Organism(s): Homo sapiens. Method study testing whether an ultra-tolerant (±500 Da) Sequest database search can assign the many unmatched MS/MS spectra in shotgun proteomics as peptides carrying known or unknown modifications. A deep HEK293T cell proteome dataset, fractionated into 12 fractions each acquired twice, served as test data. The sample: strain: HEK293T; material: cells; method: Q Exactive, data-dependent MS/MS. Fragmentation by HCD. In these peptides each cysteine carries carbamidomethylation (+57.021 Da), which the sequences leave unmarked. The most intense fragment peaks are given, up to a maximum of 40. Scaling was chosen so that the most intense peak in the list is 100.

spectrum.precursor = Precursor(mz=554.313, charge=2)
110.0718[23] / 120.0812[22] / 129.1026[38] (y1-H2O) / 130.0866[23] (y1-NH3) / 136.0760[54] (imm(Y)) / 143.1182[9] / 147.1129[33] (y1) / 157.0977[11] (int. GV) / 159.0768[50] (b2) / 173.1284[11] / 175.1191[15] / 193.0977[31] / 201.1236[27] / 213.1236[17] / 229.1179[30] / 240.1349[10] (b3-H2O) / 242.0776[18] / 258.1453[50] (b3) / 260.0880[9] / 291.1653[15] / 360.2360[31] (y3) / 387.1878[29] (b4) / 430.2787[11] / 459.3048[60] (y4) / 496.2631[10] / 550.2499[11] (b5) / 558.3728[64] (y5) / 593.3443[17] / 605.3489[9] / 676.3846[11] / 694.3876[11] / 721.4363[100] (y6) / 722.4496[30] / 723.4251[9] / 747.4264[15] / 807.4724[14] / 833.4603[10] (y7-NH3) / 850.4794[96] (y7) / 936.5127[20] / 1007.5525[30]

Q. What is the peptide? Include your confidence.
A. TGVEYVVGRK
Confidence in the match: firm, 99%
Probable co-eluting peptide: IDSHHDNQSAVAELDRLYK [z=4] - 229.1179: b2, 694.3876: y5, 807.4724: y6, 936.5127: y7, 1007.5525: y8